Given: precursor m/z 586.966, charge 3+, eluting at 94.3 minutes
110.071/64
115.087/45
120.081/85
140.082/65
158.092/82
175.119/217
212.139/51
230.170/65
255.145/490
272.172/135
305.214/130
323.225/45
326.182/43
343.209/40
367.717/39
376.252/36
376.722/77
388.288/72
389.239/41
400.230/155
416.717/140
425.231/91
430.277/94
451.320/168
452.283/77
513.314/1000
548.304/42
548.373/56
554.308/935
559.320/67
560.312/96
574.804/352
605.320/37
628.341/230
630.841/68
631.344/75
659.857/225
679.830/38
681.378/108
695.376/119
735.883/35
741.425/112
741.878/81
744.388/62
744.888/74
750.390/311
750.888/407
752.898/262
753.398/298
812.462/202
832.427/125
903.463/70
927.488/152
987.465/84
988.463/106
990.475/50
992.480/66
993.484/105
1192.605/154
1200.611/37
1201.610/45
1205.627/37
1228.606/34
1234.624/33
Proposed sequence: (tmtpro)-FGS(ph)RDALDLGAPR (99%)
Mods: a TMTpro tag on the N-terminus and phosphorylation on S3
Chemical formula: C67[13C]7H121N20[15N]2O25P
Share of listed intensity explained: 56%
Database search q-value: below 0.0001
Organism: Homo sapiens
Assignments: immonium F at 120.081; y1-NH3 at 158.092; y1 at 175.119; y2-NH3 at 255.145; y2 at 272.172; whole tag at 305.214; y3-NH3 at 326.182; y3 at 343.209; b4-H3PO4²⁺ at 367.717; y4 at 400.230; b5-H3PO4²⁺ at 425.231; b1 at 452.283; y5 at 513.314; prec-H3PO4³⁺ at 554.308; b8-H3PO4²⁺ at 574.804; y12-H3PO4²⁺ at 605.320; y6 at 628.341; b9-H3PO4²⁺ at 631.344; b10-H3PO4²⁺ at 659.857; b11-H3PO4²⁺ at 695.376; y7 at 741.425; y8 at 812.462; y9 at 927.488

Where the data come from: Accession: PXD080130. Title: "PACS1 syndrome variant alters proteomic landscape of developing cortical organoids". Biological source: Homo sapiens. The protease used was trypsin. The measurements used Orbitrap Fusion Lumos as the mass spectrometer and HCD for fragmentation.